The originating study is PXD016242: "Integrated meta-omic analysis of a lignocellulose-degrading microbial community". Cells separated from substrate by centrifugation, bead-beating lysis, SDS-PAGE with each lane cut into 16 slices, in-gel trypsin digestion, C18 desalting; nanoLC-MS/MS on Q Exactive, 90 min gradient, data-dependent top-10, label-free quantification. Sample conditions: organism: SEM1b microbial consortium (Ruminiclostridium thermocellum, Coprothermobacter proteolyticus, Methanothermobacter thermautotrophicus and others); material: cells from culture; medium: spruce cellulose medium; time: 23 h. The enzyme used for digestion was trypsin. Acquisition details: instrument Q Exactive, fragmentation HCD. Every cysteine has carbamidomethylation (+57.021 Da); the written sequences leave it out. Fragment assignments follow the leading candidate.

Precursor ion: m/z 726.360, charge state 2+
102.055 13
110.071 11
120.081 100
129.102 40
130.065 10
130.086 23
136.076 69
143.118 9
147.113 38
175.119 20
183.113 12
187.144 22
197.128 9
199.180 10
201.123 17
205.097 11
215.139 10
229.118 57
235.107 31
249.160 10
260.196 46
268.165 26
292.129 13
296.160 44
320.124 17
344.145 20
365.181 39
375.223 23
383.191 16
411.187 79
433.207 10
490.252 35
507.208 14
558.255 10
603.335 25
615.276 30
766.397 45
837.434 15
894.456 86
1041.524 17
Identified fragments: 120.08 is imm(F), 129.10 is y1-18, 130.09 is y1-17, 136.08 is imm(Y), 147.11 is y1, 201.12 is int. LD-28, 205.10 is int. FG, 229.12 is int. LD, 235.11 is int. AY, 260.20 is y2, 268.17 is a3, 292.13 is int. GAY, 296.16 is b3, 320.12 is int. DFG, 344.15 is int. IDD, 375.22 is y3, 383.19 is a4, 411.19 is b4, 433.21 is int. LDFG, 490.25 is y4, 507.21 is int. YIDD, 558.26 is b5, 603.34 is y5, 615.28 is b6, 766.40 is y6, 837.43 is y7, 894.46 is y8, 1041.52 is y9
Proposed peptide: (pyro)-QALDFGAYIDDLK
P(correct): 99%
PTMs: cyclisation to pyroglutamate on the N-terminus
Formula: C67H98N14O22
Calculated monoisotopic mass: 1450.6980 Da
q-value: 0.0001
Protein's organism: Acetivibrio thermocellus
Stretches of unproven order: Q1-L3